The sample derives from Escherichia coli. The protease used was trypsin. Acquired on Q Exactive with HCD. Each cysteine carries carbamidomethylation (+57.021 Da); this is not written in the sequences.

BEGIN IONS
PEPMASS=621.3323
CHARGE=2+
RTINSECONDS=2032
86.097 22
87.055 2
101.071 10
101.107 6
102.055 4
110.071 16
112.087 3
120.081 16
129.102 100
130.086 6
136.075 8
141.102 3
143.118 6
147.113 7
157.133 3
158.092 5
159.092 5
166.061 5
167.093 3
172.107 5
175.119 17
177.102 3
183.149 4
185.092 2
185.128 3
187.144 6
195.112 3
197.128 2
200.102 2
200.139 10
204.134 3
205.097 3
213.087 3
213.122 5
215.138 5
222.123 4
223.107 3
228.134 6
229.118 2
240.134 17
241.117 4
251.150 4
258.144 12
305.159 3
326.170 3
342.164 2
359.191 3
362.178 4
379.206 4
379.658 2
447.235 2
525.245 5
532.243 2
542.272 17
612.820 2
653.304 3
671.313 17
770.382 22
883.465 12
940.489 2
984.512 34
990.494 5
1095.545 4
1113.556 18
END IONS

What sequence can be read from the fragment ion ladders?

The 2+ precursor at m/z 621.3323 corresponds to a neutral mass of 1240.650 Da.

In the y series, reading runs from the C-terminus and begins at water plus a proton (19.018):
y1 175.119: +156.101 = R
y3 379.206: +204.087 = a gap (could be F + G, in either order)
y4 542.272: +163.066 = Y
y5 671.313: +129.041 = E
y6 770.382: +99.069 = V
y7 883.465: +113.083 = L/I
y8 984.512: +101.047 = T
y9 1113.556: +129.044 = E
Between the last y ion and the whole peptide (MH+): 128.10 = K

b ladder from the N-terminus, baseline proton = 1.007:
b2 258.144: +257.137 = a gap (could be E + K, or R + T, in either order)
b3 359.191: +101.047 = T

So far the sequence reads KETLVEY<gap 204.087>R, with masses in place of the unread parts. Leu and Ile weigh the same, so both are written L.

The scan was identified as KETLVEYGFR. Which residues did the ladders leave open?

204.087: GF, 204.090 by calculation
Calculated mass 1240.645 Da; observed 1240.650 Da.

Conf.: 0.99
Ion assignments: {"y8+": 984.512, "y6+": 770.382, "L/I immonium": 86.097, "y9+": 1113.556, "y1+": 175.119, "b2-H2O+": 240.134, "y5+": 671.313, "y4+": 542.272, "F immonium": 120.081, "y7+": 883.465, "b2+": 258.144, "Y immonium": 136.075, "a1+": 101.107, "int. TL-CO": 187.144, "int. TL": 215.138, "y4-NH3+": 525.245, "y1-NH3+": 158.092, "b2-NH3+": 241.117, "y3+": 379.206, "E immonium": 102.055, "y3-NH3+": 362.178, "y9-H2O+": 1095.545, "y2-NH3+": 305.159, "y5-H2O+": 653.304, "R-NH3 immonium": 112.087, "int. GF": 205.097, "int. GF-CO": 177.102, "b3+": 359.191, "int. VE": 229.118, "precursor-NH3++": 612.820, "int. TL-H2O": 197.128, "b3-NH3+": 342.164}